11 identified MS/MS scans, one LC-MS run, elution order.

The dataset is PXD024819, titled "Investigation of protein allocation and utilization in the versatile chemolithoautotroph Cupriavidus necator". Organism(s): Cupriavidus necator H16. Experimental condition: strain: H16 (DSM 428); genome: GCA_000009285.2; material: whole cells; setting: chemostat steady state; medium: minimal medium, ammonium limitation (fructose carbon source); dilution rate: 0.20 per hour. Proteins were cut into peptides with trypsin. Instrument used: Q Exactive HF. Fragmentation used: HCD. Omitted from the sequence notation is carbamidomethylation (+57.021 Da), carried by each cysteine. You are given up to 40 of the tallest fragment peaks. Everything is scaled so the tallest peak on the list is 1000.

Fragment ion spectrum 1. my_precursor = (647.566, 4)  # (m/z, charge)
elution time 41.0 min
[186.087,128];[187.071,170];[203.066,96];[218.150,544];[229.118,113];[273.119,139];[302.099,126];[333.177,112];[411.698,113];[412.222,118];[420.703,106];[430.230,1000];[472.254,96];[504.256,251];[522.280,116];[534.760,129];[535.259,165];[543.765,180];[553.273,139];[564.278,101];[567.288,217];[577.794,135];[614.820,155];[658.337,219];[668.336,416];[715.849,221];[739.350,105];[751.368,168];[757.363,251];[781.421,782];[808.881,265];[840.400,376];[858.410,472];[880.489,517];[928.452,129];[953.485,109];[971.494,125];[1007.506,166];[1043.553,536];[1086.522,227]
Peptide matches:
* TGSGIHGFTLDADSGQYVLTHPN(deam)AK 0.99
Formula: C113H171N31O39
Protein's organism: Cupriavidus necator
Ions assigned: 186.087: internal GQ, 187.071: internal DA, 203.066: internal DS, 218.150: y2, 229.118: internal LD, 273.119: internal SGQ, 302.099: internal DAD, 333.177: y3, 412.222: y4-H2O, 420.703: b9-H2O 2+, 430.230: y4, 522.280: y9 2+, 534.760: b11-H2O 2+, 535.259: b6-H2O, 543.765: b11 2+, 553.273: b6, 567.288: y5, 577.794: y10-NH3 2+, 614.820: y11 2+, 658.337: y12 2+, 668.336: y6, 715.849: y13 2+, 739.350: b8-H2O, 751.368: y14 2+, 757.363: b8, 781.421: y7, 808.881: y15 2+, 840.400: b9-H2O, 858.410: b9, 880.489: y8, 953.485: b10-H2O, 971.494: b10, 1043.553: y9, 1086.522: b11

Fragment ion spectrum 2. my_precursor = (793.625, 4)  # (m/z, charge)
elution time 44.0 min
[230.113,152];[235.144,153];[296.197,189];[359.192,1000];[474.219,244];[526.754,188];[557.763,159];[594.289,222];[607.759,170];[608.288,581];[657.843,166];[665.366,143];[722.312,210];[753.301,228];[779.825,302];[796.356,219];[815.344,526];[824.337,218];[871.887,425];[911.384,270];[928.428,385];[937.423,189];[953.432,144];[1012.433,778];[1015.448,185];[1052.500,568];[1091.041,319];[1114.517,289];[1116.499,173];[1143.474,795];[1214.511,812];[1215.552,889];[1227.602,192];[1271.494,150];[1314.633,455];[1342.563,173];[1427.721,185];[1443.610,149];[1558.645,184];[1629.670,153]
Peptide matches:
* VTLQDTHEQYVLLADTQAMTDNAHDPDK picked at isotope +2 0.99
Formula: C134H209N37O50S
Protein's organism: Cupriavidus necator
Ions assigned: 230.113: internal TQ, 296.197: b3-H2O, 359.192: y3, 474.219: y4, 526.754: b9 2+, 607.759: y11 2+, 608.288: b10 2+, 722.312: y13 2+, 779.825: y14 2+, 796.356: y7, 815.344: y15 2+, 871.887: y16 2+, 911.384: y8, 928.428: y17 2+, 1012.433: y9, 1052.500: b9, 1114.517: y20-H2O 2+, 1143.474: y10, 1214.511: y11, 1314.633: b11, 1342.563: y12, 1427.721: b12, 1443.610: y13, 1558.645: y14, 1629.670: y15

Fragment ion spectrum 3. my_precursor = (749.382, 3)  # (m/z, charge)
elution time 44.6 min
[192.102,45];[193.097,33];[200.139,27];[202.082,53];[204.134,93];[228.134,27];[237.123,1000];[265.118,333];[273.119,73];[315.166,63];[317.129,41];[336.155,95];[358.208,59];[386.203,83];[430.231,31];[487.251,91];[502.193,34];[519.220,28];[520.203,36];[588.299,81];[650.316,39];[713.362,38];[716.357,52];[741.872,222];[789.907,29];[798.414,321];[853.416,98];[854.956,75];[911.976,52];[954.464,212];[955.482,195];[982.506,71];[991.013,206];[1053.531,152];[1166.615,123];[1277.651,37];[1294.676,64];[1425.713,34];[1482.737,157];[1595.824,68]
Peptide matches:
* TYASNILGMQLVTHQTGPEGK picked at isotope +1 0.99
Formula: C97H157N27O32S
Protein's organism: Cupriavidus necator
Ions assigned: 200.139: internal NI-CO, 202.082: internal SN, 204.134: y2, 228.134: internal NI, 237.123: a2, 265.118: b2, 273.119: internal ASN, 315.166: y3-H2O, 317.129: internal GMQ, 336.155: b3, 386.203: internal ASNI, 430.231: y4, 487.251: y5, 519.220: b5-H2O, 520.203: b5-NH3, 588.299: y6, 650.316: b6, 713.362: y13 2+, 716.357: y7, 741.872: y14 2+, 789.907: y15-NH3 2+, 798.414: y15 2+, 853.416: y8, 854.956: y16 2+, 911.976: y17 2+, 954.464: y9, 982.506: y19-NH3 2+, 991.013: y19 2+, 1053.531: y10, 1166.615: y11, 1277.651: y12-NH3, 1294.676: y12, 1425.713: y13, 1482.737: y14, 1595.824: y15

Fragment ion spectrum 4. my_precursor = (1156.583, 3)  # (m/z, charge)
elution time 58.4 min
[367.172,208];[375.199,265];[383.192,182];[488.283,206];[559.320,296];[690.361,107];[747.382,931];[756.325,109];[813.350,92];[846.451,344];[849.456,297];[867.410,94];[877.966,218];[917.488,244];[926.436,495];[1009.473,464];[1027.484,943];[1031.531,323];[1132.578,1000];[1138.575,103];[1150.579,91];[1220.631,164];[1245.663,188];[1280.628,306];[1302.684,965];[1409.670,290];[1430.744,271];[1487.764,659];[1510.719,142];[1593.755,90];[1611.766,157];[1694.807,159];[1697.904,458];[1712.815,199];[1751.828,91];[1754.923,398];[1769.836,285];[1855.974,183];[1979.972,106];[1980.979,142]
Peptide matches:
* TAGHPEYGITPGVETTTGPLGQGITNAVGMALAER picked at isotope +1 0.99
Formula: C149H240N42O51S
Protein's organism: Cupriavidus necator
Ions assigned: 367.172: b4, 375.199: y3, 383.192: internal PGVE, 488.283: y4, 559.320: y5, 690.361: y6, 747.382: y7, 756.325: b7, 813.350: b8, 846.451: y8, 849.456: y17 2+, 877.966: y18 2+, 917.488: y9, 926.436: b9, 1009.473: b10-H2O, 1027.484: b10, 1031.531: y10, 1132.578: y11, 1150.579: prec-NH3 3+, 1220.631: y25 2+, 1245.663: y12, 1280.628: b13, 1302.684: y13, 1409.670: b14, 1430.744: y14, 1487.764: y15, 1510.719: b15, 1593.755: b16-H2O, 1611.766: b16, 1694.807: b17-H2O, 1697.904: y17, 1712.815: b17, 1751.828: b18-H2O, 1754.923: y18, 1769.836: b18, 1855.974: y19, 1979.972: b20, 1980.979: b20 isotope

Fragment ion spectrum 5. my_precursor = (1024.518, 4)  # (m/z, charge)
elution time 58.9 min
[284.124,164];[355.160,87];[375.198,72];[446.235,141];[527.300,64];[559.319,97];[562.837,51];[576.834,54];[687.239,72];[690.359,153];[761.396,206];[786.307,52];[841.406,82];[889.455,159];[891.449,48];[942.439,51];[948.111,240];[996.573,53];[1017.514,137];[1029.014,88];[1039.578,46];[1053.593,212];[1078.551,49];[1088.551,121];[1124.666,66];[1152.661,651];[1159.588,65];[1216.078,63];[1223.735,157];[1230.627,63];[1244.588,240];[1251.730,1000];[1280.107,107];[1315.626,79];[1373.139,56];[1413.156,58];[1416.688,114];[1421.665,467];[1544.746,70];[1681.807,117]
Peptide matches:
* IIELIREEGVVPDAAGCDVYLVHQGEAAAQQAMIAAER picked at isotope +2 0.99
Formula: C176H286N50O58S2
Protein's organism: Cupriavidus necator
Ions assigned: 284.124: internal PDA, 355.160: internal PDAA, 375.198: y3, 446.235: y4, 527.300: b9 2+, 559.319: y5, 576.834: b10 2+, 690.359: y6, 761.396: y7, 841.406: y16 2+, 889.455: y8, 948.111: y27 3+, 996.573: b8, 1017.514: y9, 1029.014: y19 2+, 1053.593: b9, 1078.551: y20 2+, 1088.551: y10, 1124.666: a10, 1152.661: b10, 1159.588: y11, 1216.078: y22 2+, 1223.735: a11, 1230.627: y12, 1244.588: y23 2+, 1251.730: b11, 1280.107: y24 2+, 1315.626: y25 2+, 1373.139: y26 2+, 1413.156: y27-NH3 2+, 1416.688: y14, 1421.665: y27 2+, 1544.746: y15, 1681.807: y16

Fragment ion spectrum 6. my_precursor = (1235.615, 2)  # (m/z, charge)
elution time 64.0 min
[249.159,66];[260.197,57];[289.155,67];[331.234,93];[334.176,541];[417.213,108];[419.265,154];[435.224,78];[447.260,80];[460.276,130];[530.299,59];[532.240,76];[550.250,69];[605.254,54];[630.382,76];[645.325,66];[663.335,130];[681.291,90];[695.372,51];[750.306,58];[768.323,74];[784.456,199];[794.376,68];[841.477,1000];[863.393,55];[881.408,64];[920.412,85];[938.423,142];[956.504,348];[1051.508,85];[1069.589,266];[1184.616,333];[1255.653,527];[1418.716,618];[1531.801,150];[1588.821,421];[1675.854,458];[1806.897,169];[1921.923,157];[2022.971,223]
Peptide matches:
* IGYITDMSGLYADIDGPGGLEAIK picked at isotope +1 0.99
Formula: C110H173N25O37S
Protein's organism: Cupriavidus necator
Ions assigned: 260.197: y2, 331.234: y3, 334.176: b3, 419.265: a4, 435.224: internal GYIT, 447.260: b4, 460.276: y4, 530.299: b5-H2O, 630.382: y6, 645.325: b6-H2O, 663.335: b6, 784.456: y8, 794.376: b7, 841.477: y9, 863.393: b8-H2O, 881.408: b8, 920.412: b9-H2O, 938.423: b9, 956.504: y10, 1051.508: b10, 1069.589: y11, 1184.616: y12, 1255.653: y13, 1418.716: y14, 1531.801: y15, 1588.821: y16, 1675.854: y17, 1806.897: y18, 1921.923: y19, 2022.971: y20

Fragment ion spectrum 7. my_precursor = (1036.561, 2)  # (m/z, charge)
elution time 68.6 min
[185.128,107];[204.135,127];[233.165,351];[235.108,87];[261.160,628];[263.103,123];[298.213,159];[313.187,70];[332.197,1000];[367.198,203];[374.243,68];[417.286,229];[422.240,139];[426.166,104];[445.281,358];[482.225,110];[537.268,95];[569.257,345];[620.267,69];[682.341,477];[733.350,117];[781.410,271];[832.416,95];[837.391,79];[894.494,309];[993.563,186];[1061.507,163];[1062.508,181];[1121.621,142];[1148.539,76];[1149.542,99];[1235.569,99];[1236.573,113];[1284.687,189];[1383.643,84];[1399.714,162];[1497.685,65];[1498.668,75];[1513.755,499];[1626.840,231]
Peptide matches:
* FLALINDYQVLVLSDYGK picked at isotope +1 0.99
Formula: C98H151N21O28
Protein's organism: Cupriavidus necator
Ions assigned: 185.128: internal LA, 204.135: y2, 233.165: a2, 261.160: b2, 298.213: internal LAL, 332.197: b3, 367.198: y3, 417.286: a4, 445.281: b4, 482.225: y4, 569.257: y5, 682.341: y6, 781.410: y7, 894.494: y8, 993.563: y9, 1121.621: y10, 1284.687: y11, 1399.714: y12, 1513.755: y13, 1626.840: y14

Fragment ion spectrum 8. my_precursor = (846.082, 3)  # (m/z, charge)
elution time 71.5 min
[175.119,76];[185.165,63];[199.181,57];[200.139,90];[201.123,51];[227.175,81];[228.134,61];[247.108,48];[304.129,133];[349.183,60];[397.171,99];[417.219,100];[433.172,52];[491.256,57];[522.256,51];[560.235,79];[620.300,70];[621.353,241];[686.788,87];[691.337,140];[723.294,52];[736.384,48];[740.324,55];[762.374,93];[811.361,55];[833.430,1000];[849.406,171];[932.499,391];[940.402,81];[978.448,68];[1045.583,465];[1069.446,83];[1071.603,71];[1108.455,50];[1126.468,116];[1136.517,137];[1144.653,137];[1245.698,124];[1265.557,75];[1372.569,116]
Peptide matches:
* QVADYYAEEGYTVLVPDLFWR picked at isotope +2 0.99
Formula: C120H168N26O35
Protein's organism: Cupriavidus necator
Ions assigned: 175.119: y1, 200.139: a2, 201.123: internal TV, 228.134: b2, 397.171: b4-NH3, 417.219: y6 2+, 560.235: b5-NH3, 621.353: y4, 723.294: b6-NH3, 736.384: y5, 740.324: b6, 811.361: b7, 833.430: y6, 932.499: y7, 940.402: b8, 1045.583: y8, 1069.446: b9, 1108.455: b10-H2O, 1126.468: b10, 1144.653: y9, 1245.698: y10, 1372.569: b12-H2O

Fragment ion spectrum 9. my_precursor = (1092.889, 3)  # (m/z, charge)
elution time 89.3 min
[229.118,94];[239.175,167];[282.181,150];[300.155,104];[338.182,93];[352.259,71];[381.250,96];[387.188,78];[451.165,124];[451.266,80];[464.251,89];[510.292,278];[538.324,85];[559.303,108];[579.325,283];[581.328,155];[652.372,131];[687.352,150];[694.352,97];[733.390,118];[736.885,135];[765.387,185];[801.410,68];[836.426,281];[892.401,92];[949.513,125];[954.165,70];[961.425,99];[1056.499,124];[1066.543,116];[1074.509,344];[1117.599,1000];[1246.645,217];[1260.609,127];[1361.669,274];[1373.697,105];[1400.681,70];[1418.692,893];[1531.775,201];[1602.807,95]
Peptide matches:
* DLGTTFEQSIPALVEAALGDEPALAADGALYR picked at isotope +2 0.99
Formula: C145H228N36O50
Protein's organism: Cupriavidus necator
Ions assigned: 229.118: b2, 282.181: internal IPA, 300.155: internal VEA, 338.182: y2, 381.250: internal PALV, 387.188: b4, 451.266: y3, 510.292: internal PALVE, 559.303: y11 2+, 579.325: y5, 581.328: internal PALVEA, 694.352: y6, 765.387: y7, 836.426: y8, 892.401: b8, 949.513: y9, 961.425: b9-H2O, 1074.509: b10-H2O, 1117.599: y11, 1246.645: y12, 1260.609: b12, 1361.669: y13, 1373.697: b13, 1400.681: y14-H2O, 1418.692: y14, 1531.775: y15, 1602.807: y16

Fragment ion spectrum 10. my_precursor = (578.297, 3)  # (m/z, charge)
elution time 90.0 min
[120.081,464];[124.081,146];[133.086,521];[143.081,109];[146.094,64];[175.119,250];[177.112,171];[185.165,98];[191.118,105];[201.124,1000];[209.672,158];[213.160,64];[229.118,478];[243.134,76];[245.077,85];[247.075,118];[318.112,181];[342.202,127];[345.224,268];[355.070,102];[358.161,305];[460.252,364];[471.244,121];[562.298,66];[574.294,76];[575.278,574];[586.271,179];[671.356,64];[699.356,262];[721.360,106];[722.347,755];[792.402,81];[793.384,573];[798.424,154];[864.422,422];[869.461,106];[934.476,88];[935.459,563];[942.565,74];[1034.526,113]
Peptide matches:
* DLLEDLVAAAFN(deam)DAVR 0.99
Formula: C76H121N19O27
Ions assigned: 120.081: Imm-F, 143.081: internal AA, 175.119: y1, 185.165: internal LV-CO, 201.124: a2, 213.160: internal LV, 229.118: b2, 243.134: internal LE, 245.077: internal ED, 342.202: b3, 345.224: y3, 358.161: internal LED, 460.252: y4, 471.244: b4, 575.278: y5, 586.271: b5, 671.356: a6, 699.356: b6, 722.347: y6, 793.384: y7, 798.424: b7, 864.422: y8, 869.461: b8, 935.459: y9, 1034.526: y10

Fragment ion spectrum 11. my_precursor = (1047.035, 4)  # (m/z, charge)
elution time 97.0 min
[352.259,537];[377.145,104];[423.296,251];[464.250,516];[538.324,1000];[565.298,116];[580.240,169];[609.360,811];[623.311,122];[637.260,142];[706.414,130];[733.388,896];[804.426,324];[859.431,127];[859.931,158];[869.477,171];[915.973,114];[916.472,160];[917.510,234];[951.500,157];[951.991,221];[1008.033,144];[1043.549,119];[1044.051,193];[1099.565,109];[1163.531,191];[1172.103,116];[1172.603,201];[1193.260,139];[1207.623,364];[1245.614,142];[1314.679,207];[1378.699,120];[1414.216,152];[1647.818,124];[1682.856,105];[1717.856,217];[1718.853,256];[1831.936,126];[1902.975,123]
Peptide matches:
* (+26)-VLLADAPYFGDGLAENVAEQALAIANDYSHILAPATPYGK 0.90
Protein's organism: Cupriavidus necator
Ions assigned: 352.259: b3, 377.145: internal FGDG, 423.296: b4, 464.250: y4, 538.324: b5, 565.298: y5, 580.240: internal PYFGD, 609.360: b6, 637.260: internal PYFGDG, 706.414: b7, 733.388: y7, 804.426: y8, 859.431: y16 2+, 859.931: y16 2+ isotope, 869.477: b8, 915.973: y17 2+, 916.472: y17 2+ isotope, 917.510: y9, 951.500: y18 2+, 1008.033: y19 2+, 1043.549: y20 2+, 1044.051: y20 2+ isotope, 1172.103: y22 2+, 1172.603: y22 2+ isotope, 1207.623: y23 2+, 1245.614: b12, 1378.699: y26 2+, 1414.216: y27 2+, 1717.856: y16, 1718.853: y16 isotope